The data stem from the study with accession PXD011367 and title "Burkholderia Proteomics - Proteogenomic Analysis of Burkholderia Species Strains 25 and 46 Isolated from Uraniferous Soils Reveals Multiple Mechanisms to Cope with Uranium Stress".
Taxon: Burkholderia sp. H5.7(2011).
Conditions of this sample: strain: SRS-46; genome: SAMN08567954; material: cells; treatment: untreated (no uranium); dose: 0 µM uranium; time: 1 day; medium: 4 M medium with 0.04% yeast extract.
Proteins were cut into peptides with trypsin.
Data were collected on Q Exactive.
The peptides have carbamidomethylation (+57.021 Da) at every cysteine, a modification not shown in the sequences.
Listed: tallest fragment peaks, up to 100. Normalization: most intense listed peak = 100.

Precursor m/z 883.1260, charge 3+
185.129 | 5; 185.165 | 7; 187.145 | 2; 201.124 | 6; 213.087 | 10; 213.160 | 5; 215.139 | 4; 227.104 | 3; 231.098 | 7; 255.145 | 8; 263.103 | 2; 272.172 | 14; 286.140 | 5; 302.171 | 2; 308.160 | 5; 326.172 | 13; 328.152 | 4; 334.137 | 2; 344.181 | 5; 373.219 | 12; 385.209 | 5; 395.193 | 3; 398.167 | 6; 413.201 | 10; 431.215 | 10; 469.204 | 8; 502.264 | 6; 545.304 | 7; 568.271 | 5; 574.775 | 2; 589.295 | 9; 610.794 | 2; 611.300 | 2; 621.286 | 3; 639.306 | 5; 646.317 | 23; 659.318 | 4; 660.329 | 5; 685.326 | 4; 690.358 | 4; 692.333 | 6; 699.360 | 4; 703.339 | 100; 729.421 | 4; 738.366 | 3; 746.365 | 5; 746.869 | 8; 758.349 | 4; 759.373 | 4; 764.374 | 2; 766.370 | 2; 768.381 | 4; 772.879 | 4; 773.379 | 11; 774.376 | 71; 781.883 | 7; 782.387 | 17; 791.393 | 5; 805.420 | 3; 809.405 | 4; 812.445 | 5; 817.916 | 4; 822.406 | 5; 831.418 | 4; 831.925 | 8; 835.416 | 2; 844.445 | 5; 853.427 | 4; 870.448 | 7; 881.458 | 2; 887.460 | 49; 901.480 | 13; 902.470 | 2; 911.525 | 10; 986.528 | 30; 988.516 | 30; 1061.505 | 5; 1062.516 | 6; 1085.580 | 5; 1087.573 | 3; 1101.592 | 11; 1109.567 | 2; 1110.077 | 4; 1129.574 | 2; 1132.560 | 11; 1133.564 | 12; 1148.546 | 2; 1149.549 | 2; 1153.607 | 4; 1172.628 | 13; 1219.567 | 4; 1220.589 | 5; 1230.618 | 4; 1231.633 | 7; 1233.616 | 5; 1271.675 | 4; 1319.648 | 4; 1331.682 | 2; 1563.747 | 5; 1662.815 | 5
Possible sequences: {"ETISPAMLKEEFDAVVIAGGSETPR": "90%"}
Formula: C115H187N29O40S; Explained intensity: 54%; Protein match: Glutamate synthase (gltD, A0AB73G162); Protein positions: 231-255; Measured neutral mass: 2646.356 Da; Residues whose order the peaks leave open: E1-T2, P5-A14, P24-R25
Explained peaks: y7+ = 703.339 | y8+ = 774.376 | y9+ = 887.460 | y10+ = 986.528 | y6+ = 646.317 | y2+ = 272.172 | b3-H2O+ = 326.172 | y3+ = 373.219 | b2-H2O+ = 213.087 | b4-H2O+ = 413.201 | b4+ = 431.215 | y5+ = 589.295 | y2-NH3+ = 255.145 | b14++ = 781.883 | b2+ = 231.098 | VI-CO internal = 185.165 | IS internal = 201.124 | y4+ = 502.264 | IA internal = 185.129 | DAV internal = 286.140 | DAVV internal = 385.209 | b15-H2O++ = 822.406 | b3+ = 344.181 | VI internal = 213.160 | y7-H2O+ = 685.326 | ETP internal = 328.152 | b15++ = 831.418 | TI internal = 215.139 | TIS internal = 302.171 | TI-CO internal = 187.145 | FD internal = 263.103